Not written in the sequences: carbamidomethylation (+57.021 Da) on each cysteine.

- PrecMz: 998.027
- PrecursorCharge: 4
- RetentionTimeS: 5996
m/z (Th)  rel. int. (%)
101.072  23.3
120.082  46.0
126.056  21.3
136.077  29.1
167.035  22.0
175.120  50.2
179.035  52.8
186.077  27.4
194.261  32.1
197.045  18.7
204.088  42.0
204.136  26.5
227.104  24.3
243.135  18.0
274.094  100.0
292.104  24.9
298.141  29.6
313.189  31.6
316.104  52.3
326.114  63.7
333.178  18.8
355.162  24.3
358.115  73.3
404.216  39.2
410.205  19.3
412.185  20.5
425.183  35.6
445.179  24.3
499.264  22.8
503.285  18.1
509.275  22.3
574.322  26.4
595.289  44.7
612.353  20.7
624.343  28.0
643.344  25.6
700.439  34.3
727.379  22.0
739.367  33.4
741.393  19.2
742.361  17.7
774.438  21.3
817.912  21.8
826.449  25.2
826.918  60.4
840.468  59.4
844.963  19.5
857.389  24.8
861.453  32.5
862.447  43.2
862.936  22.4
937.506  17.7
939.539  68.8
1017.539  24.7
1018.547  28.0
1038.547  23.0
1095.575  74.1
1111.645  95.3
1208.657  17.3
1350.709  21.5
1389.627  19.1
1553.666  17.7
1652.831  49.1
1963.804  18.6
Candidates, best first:
1. IAQWLEVVPEQGIVDLSFQLAPEAM(ox)LGTYTVAVAEGK [0.99]
Calculated monoisotopic mass: 3988.0544 Da
Bonds covered: 19 of 36
Taxon: Homo sapiens
Order not shown by the fragments: I1-Q3, P9-G12, I13-L20, P22-M25, T30-V31, G36-K37
Peaks accounted for: imm(Q) at 101.072 | imm(F) at 120.082 | imm(Y) at 136.077 | y2 at 204.136 | APE internal at 298.141 | b3 at 313.189 | y3 at 333.178 | PEQ internal at 355.162 | y4 at 404.216 | PEQG internal at 412.185 | PEAM(ox) internal at 445.179 | b4 at 499.264 | y5 at 503.285 | y6 at 574.322 | b5 at 612.353 | PEQGIV internal at 624.343 | b6 at 741.393 | y8 at 774.438 | y16-18^2+ at 817.912 | y16^2+ at 826.918 | b7 at 840.468 | y17^2+ at 862.447 | y9 at 937.506 | b8 at 939.539 | y10 at 1038.547 | y11 at 1095.575 | y12 at 1208.657 | b12 at 1350.709 | y16 at 1652.831

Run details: Sampled organism(s): Homo sapiens. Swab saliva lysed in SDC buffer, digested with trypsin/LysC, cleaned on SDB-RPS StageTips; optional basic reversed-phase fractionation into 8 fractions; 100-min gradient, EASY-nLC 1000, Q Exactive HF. The protease used was trypsin. The data were collected using HCD fragmentation.